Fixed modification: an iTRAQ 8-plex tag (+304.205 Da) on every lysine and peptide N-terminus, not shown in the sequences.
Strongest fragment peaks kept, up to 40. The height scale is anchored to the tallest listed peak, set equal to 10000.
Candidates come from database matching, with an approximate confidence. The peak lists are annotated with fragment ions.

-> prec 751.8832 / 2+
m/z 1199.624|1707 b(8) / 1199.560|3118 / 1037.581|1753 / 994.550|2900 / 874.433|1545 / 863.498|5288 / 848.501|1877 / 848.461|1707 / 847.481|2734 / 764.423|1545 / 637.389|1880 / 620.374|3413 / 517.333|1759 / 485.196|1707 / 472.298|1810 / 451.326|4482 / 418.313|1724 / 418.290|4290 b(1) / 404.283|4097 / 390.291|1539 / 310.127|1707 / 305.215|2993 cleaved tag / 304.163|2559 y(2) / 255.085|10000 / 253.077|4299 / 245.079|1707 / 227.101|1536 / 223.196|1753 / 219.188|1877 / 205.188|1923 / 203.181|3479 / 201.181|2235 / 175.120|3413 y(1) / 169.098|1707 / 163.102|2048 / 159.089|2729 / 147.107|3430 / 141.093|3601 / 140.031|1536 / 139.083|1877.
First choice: LFTMVGMDER
Match confidence: high
Alternative assignments: none
Modifications: only the fixed ones; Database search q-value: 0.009; Protein match: Hydrogenase 3 large subunit (hycE, A0A097QVU5); Protein positions: 49-58; Organism: Thermococcus eurythermalis; Order not shown by the fragments: F2-D8

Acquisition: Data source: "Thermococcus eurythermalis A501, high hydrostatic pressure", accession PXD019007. Sampled organism(s): Thermococcus eurythermalis. The sample: strain: A501; material: cells; medium: Thermococcales rich medium; genome: CP008887-CP008888. Digested with trypsin. The data come from TripleTOF 5600.